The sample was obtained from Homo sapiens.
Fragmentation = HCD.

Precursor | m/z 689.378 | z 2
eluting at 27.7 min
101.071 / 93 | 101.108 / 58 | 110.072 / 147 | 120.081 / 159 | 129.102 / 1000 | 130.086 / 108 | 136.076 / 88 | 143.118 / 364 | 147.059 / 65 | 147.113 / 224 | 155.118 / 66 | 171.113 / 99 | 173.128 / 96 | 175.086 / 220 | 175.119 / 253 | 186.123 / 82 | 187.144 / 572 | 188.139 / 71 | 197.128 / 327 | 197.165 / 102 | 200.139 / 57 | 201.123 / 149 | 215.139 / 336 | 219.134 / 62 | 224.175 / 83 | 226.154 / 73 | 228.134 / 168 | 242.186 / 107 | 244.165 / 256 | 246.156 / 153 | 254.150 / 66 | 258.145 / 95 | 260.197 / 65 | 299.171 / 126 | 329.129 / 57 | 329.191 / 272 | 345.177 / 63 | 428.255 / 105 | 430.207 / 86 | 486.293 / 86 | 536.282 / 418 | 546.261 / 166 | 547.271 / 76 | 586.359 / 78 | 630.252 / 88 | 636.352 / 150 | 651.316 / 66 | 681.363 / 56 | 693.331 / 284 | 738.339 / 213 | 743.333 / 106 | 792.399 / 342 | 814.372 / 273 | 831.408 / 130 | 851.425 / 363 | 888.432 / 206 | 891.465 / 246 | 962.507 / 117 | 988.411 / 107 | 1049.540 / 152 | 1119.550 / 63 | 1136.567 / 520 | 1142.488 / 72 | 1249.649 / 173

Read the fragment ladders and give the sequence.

Precursor at m/z 689.378 and 2+, hence neutral mass 1376.741 Da.

From a start of water plus a proton (19.018), the y ions read from the C-terminal end:
y1 175.119: +156.101 = R
y2 246.156: +71.037 = A
y? 546.261: +300.105 = a gap that could be H + Y, or N + W
y? 693.331: +147.070 = F
y? 792.399: +99.068 = V
y? 891.465: +99.066 = V
y? 962.507: +71.042 = A
y? 1049.540: +87.033 = S
y? 1136.567: +87.027 = S
y? 1249.649: +113.082 = L/I
MH+ exceeds the last y ion by 128.10, corresponding to K

The b ladder begins at 1.007 (a proton) and is read from the N-terminus:
b2 242.186: +241.179 = a gap that could be K + L/I
b? 586.359: +344.173 = a gap (residues unknown)

Result: KLSSAVVF[300.105 Da]AR, incomplete where a mass is shown. I and L are not distinguished.

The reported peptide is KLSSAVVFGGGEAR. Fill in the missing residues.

GGGE weighs 300.107, for the gap of 300.105.
The peptide's calculated mass is 1376.741 Da.

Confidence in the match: confident
Fragment ions: {"y1": 175.119, "y2": 246.156, "y6": 546.261, "y7": 693.331, "y8": 792.399, "y9": 891.465, "y10": 962.507, "y11": 1049.540, "y12": 1136.567, "y13": 1249.649, "b2": 242.186, "b6": 586.359, "y12-17": 1119.550, "b2-18": 224.175, "a1": 101.108, "internal SAV": 258.145, "internal SSAV": 345.177, "imm. F": 120.081}